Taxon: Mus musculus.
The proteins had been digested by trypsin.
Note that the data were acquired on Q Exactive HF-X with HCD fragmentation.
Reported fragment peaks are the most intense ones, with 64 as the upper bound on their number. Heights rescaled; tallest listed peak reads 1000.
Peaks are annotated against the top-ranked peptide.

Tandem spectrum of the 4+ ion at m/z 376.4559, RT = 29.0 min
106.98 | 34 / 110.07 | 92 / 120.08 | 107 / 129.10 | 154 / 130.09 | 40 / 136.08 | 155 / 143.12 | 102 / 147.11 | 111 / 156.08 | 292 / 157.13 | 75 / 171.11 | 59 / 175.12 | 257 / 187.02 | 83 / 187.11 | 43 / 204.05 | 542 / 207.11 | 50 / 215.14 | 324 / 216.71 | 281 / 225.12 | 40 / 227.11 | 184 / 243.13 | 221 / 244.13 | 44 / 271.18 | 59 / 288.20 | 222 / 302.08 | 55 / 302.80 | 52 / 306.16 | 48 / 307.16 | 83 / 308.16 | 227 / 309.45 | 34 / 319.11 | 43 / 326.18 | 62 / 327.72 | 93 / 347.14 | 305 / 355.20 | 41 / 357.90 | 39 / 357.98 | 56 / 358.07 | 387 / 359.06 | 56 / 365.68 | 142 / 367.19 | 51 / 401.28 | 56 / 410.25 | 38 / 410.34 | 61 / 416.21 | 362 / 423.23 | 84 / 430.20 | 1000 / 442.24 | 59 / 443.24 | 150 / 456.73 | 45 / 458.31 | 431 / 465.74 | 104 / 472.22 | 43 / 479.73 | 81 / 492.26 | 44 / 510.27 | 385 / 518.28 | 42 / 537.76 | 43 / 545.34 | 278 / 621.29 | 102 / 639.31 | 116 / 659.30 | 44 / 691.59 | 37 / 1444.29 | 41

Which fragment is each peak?
y1 = 175.12, b2-NH3 = 227.11, y2-NH3 = 271.18, y2 = 288.20, b7²⁺ = 365.68, y3 = 401.28, b8²⁺ = 430.20, y4 = 458.31, b9²⁺ = 479.73, y5 = 545.34

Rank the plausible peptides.
- RSRSGEGEVSGLLR 99%

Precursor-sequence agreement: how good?
The computed m/z is 376.4563; the error is therefore -1.1 ppm.

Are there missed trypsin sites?
The chain stayed uncut after R1 and R3, which makes 2.